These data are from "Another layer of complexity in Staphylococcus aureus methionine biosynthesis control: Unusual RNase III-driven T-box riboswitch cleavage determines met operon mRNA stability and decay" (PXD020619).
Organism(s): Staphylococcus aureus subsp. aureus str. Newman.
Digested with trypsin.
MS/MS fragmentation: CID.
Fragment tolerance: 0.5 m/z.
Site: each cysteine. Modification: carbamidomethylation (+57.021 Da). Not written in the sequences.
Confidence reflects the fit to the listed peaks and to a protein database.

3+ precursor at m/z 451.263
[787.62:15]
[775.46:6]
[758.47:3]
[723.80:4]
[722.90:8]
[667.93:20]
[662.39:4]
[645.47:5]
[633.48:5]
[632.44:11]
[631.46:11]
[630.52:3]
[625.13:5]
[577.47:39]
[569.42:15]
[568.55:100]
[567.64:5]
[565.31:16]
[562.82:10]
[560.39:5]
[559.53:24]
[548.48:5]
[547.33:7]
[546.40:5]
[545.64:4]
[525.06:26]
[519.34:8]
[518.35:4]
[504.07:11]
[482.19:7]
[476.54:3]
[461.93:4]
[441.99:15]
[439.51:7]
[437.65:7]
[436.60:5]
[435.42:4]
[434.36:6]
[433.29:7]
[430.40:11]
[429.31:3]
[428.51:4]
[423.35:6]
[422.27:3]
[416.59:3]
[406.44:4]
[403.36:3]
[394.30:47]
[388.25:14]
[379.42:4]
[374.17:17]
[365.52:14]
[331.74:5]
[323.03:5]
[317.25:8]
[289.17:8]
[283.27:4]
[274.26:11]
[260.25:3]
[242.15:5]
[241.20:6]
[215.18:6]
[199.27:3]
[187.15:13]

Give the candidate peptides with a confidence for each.
QGHLEPIFILGK
Probability correct: 99%

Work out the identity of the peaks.
394.30,y7^2
577.47,y5
559.53,y5-H2O
565.31,b5
787.62,y7
388.25,b7^2
187.15,y2-NH3
430.40,y4
289.17,y5^2
317.25,y3
547.33,b5-H2O
775.46,b7
331.74,b6^2
662.39,b6
518.35,b9^2
461.93,b8^2

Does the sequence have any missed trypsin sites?
None were missed.

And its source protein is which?
UPF0354 protein NWMN_1636 (NWMN_1636, A6QHS6), residues 249 to 260.

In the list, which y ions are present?
y3, y4, y5 and y7.

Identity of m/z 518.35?
Peak m/z 518.35 -> b9^2: the first 9 residues (QGHLEPIFI), charge 2+.